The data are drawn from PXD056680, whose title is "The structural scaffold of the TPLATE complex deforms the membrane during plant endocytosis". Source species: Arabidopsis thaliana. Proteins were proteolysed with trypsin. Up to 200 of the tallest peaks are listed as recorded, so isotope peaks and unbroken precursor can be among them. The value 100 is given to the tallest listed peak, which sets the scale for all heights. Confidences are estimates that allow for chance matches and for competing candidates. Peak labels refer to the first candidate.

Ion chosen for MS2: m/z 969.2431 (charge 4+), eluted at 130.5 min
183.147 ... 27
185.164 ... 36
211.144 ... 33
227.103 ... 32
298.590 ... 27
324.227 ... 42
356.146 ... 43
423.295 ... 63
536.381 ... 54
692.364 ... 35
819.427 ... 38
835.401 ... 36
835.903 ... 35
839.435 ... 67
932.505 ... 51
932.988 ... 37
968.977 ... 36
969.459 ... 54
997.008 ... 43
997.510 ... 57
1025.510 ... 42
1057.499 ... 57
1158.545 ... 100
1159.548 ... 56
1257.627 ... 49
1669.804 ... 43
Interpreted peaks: 183.147 int LP-28, 185.164 a2, 211.144 int LP, 227.103 int PE, 324.227 int LPL, 356.146 int PEE, 423.295 b4, 536.381 b5, 692.364 y6, 835.401 y15^2, 835.903 y15^2 isotope, 839.435 y7, 932.505 b9-17, 1057.499 y9, 1158.545 y10, 1159.548 y10 isotope, 1257.627 y11, 1669.804 y15
Hits:
1) VLPLLPSDNPGIQHQAPANLEGPEEVTSMFDSIVMK (low)